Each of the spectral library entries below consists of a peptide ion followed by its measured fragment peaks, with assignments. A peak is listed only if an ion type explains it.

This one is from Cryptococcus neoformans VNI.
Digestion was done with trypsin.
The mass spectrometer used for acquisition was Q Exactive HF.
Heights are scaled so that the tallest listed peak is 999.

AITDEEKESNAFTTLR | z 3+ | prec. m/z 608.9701
60.045 12 imm. S
74.061 32 imm. T
86.097 335 imm. L/I
87.056 26 imm. N
102.055 11 imm. E
120.081 116 imm. F
157.133 999 a2
175.119 32 y1
185.128 463 b2
189.087 18 int(TD-CO)
215.138 19 int(IT)
217.081 46 int(TD)
245.076 13 int(DE)
286.175 45 b3
288.202 22 y2
319.185 10 y5 2+
345.700 14 y6-H2O 2+
346.123 27 int(TDE)
389.250 58 y3
475.167 29 int(TDEE)
490.297 197 y4
550.248 13 b10-H2O 2+
583.809 16 y10 2+
637.365 150 y5
648.331 17 y11 2+
708.404 30 y6
712.852 18 y12 2+
770.363 13 y13 2+
812.378 11 y14-NH3 2+
820.890 103 y14 2+
822.448 11 y7
Assignment confidence: 0.99

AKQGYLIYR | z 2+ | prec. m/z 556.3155
84.045 137 imm. Q-NH3
84.081 221 imm. K-NH3
86.097 999 imm. L/I
101.071 191 imm. Q
136.076 79 imm. Y
175.119 172 y1
183.113 96 b2-NH3
200.139 786 b2
310.187 79 b3-H2O
328.198 196 b3
338.182 105 y2
520.798 91 y8 2+
547.802 82 parent-NH3 2+
564.350 106 y4
784.435 231 y6
912.491 145 y7
Assignment confidence: 0.99

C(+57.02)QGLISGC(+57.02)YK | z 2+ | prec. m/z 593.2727
84.081 69 imm. K-NH3
86.097 380 imm. L/I
101.071 61 imm. Q
129.102 130 y1-H2O
133.043 591 a1
136.076 86 imm. Y
147.113 182 y1
261.102 65 a2
271.085 81 b2-H2O
272.070 256 b2-NH3
289.096 999 b2
299.170 66 int(QGL)
310.175 142 y2
329.091 194 b3-NH3
346.117 696 b3
431.206 229 a4
442.174 121 b4-NH3
459.201 368 b4
470.203 63 y3
527.227 220 y4
572.286 85 b5
584.267 217 parent-H2O 2+
614.259 800 y5
727.343 475 y6
897.448 234 y8
Assignment confidence: 0.99

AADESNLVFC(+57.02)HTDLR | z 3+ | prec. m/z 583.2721
72.081 138 imm. V
86.097 999 imm. L/I
88.040 54 imm. D
115.087 933 a2
120.081 58 imm. F
143.081 829 b2
158.092 86 y1-NH3
159.076 63 int(AD-CO)
175.119 71 y1
187.071 76 int(AD)
202.082 50 int(SN)
217.081 76 int(ES)
245.076 152 int(DE)
258.108 215 b3
288.202 519 y2
315.165 46 int(SNL)
387.150 43 b4
474.722 63 y7 2+
504.277 44 y4
524.256 82 y8 2+
641.335 44 y5
681.333 93 y11 2+
803.367 47 y13 2+
Assignment confidence: 0.99